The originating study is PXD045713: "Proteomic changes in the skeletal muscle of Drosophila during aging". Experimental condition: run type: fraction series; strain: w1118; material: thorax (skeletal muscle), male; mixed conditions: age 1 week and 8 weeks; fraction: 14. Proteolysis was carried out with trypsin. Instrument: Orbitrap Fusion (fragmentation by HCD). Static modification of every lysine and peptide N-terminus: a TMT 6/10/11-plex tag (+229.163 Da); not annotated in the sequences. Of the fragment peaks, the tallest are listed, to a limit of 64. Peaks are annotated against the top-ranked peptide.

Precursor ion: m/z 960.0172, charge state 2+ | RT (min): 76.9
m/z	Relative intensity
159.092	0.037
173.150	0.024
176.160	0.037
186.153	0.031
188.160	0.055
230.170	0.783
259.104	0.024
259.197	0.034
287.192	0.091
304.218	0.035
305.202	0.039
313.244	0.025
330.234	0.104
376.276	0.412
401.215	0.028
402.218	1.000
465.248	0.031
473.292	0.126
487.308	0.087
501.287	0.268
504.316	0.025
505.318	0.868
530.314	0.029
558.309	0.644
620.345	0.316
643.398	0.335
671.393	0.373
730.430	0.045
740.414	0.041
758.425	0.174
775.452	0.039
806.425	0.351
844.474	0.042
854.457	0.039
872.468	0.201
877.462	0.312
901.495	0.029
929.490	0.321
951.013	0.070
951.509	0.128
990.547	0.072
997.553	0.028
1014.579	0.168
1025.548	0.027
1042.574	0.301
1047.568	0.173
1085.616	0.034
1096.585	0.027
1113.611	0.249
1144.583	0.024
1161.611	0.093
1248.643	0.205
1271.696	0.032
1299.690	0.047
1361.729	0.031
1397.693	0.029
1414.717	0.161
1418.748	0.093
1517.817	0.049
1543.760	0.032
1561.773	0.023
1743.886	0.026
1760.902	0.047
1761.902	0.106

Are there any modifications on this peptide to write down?
The answer is no.

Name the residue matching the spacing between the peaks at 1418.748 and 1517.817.
With a residue mass of 99.068, valine (V) matches the gap of 99.069.

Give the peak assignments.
{"376.276": "y1 +K", "505.318": "y2 +E", "620.345": "y3 +D", "806.425": "y4 +W", "877.462": "y5 +A", "990.547": "y6 +L", "1047.568": "y7 +G", "1161.611": "y8 +N", "1248.643": "y9 +S", "1361.729": "y10 +I", "1418.748": "y11 +G", "1517.817": "y12 +V", "287.192": "b1 +G", "402.218": "b2 +D", "501.287": "b3 +V", "558.309": "b4 +G", "671.393": "b5 +I", "758.425": "b6 +S", "872.468": "b7 +N", "929.490": "b8 +G", "1042.574": "b9 +L", "1113.611": "b10 +A", "1299.690": "b11 +W", "1414.717": "b12 +D", "1543.760": "b13 +E", "487.308": "y2-H2O", "1144.583": "y8-NH3", "740.414": "b6-H2O", "854.457": "b7-H2O", "1025.548": "b9-NH3", "1096.585": "b10-NH3", "1397.693": "b12-NH3", "259.197": "a1", "473.292": "a3", "530.314": "a4", "643.398": "a5", "730.430": "a6", "844.474": "a7", "901.495": "a8", "1014.579": "a9", "1085.616": "a10", "1271.696": "a11", "951.013": "prec-H2O++", "951.509": "prec-NH3++", "259.104": "int SNG", "159.092": "Imm-W", "230.170": "cleaved tag"}

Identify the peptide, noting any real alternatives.
1. GDVGISNGLAWDEK | very strong